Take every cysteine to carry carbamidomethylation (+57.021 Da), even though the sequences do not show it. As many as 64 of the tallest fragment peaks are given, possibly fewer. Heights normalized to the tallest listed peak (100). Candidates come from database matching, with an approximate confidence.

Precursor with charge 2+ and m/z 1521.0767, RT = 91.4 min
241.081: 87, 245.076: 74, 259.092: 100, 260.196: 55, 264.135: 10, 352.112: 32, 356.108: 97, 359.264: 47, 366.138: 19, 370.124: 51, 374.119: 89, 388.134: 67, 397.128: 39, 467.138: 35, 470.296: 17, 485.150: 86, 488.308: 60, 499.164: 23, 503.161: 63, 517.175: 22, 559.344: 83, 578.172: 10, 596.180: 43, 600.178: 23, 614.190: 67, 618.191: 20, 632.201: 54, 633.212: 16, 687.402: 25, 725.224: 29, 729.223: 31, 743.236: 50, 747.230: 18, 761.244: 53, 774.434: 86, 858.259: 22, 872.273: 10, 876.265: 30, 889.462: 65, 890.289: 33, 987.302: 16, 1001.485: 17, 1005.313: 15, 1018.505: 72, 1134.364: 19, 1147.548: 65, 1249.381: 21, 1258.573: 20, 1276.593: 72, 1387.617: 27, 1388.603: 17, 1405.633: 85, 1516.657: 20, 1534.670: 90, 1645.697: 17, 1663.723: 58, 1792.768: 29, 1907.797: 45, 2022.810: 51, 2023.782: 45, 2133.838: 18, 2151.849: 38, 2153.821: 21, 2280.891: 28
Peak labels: 260.196 [y(2) +LK], 359.264 [y(3) +V], 488.308 [y(4) +E], 559.344 [y(5) +A], 687.402 [y(6) +Q], 774.434 [y(7) +S], 889.462 [y(8) +D], 1018.505 [y(9) +E], 1147.548 [y(10) +E], 1276.593 [y(11) +E], 1405.633 [y(12) +E], 1534.670 [y(13) +E], 1663.723 [y(14) +E], 1792.768 [y(15) +E], 1907.797 [y(16) +D], 2022.810 [y(17) +D], 2151.849 [y(18) +E], 2280.891 [y(19) +E], 259.092 [b(2) +EE], 374.119 [b(3) +D], 503.161 [b(4) +E], 632.201 [b(5) +E], 761.244 [b(6) +E], 890.289 [b(7) +E], 1134.364 [b(9) +ED], 1249.381 [b(10) +D], 470.296 [y(4)-18], 1001.485 [y(9)-17], 1258.573 [y(11)-18], 1387.617 [y(12)-18], 1388.603 [y(12)-17], 1516.657 [y(13)-18], 1645.697 [y(14)-18], 2133.838 [y(18)-18], 241.081 [b(2)-18], 356.108 [b(3)-18], 485.150 [b(4)-18], 614.190 [b(5)-18], 743.236 [b(6)-18], 872.273 [b(7)-18], 245.076 [int. ED], 370.124 [int. EEE-18], 388.134 [int. EEE], 517.175 [int. EEEE]
ID: EEDEEEEEDDEEEEEEEDSQAEVLK, secure
Mods: none; Precursor mass error: +2.1 ppm; Matched intensity: 82%; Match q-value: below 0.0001; Order not fixed by the main ion series: L24-K25

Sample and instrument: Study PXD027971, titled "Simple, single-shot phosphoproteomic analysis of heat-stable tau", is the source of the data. The study's record names Macaca mulatta and Rattus norvegicus. Sample conditions: material: dorsolateral prefrontal cortex; time: 15.5 years of age; age group: young; extract: heat-stable fraction, TiO2 phosphopeptide enrichment. Enzymatic digestion was performed using trypsin. Note that the instrument was Q Exactive.